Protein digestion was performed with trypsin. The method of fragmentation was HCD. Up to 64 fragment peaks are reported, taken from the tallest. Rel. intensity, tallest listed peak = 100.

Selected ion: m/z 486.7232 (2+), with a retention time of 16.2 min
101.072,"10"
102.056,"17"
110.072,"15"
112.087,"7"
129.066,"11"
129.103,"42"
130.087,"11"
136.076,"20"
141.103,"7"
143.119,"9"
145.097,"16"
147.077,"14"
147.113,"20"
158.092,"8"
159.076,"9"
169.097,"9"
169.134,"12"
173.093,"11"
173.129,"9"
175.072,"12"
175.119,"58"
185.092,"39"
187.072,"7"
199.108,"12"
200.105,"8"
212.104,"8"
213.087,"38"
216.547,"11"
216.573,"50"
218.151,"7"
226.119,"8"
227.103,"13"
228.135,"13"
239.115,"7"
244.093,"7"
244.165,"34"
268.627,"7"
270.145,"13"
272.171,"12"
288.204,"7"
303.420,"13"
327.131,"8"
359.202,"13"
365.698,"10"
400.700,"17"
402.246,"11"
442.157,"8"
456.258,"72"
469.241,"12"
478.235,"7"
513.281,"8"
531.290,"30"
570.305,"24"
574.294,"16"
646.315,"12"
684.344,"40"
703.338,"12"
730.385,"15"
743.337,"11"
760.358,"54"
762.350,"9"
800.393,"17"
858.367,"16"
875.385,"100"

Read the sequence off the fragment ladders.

The neutral mass calculated from the precursor m/z 486.7232 and charge 2+ is 971.432 Da.

y ions read from the C-terminal end; the starting point is water plus a proton (19.018):
y1 175.119: +156.101 = R
y2 288.204: +113.085 = L/I
y3 402.246: +114.042 = N
y4 531.290: +129.044 = E
y5 646.315: +115.025 = D
y6 760.358: +114.043 = N
y7 875.385: +115.027 = D
MH+ exceeds the last y ion by 97.05, corresponding to P

From a start of one proton (1.007), the b ions read from the N-terminal end:
b2 213.087: +212.080 = a gap consistent with D + P
b3 327.131: +114.044 = N
b4 442.157: +115.026 = D

The assignment is PDNDENLR, and calculation gives its mass as 971.431 Da. Caveat: nothing in these steps tells L from I.

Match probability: 99%
Peak labels: 102.056 is immonium E, 112.087 is immonium R-NH3, 158.092 is y1-NH3, 175.119 is y1, 185.092 is a2, 213.087 is b2, 288.204 is y2, 327.131 is b3, 402.246 is y3, 442.157 is b4, 513.281 is y4-H2O, 531.290 is y4, 646.315 is y5, 743.337 is y6-NH3, 760.358 is y6, 858.367 is y7-NH3, 875.385 is y7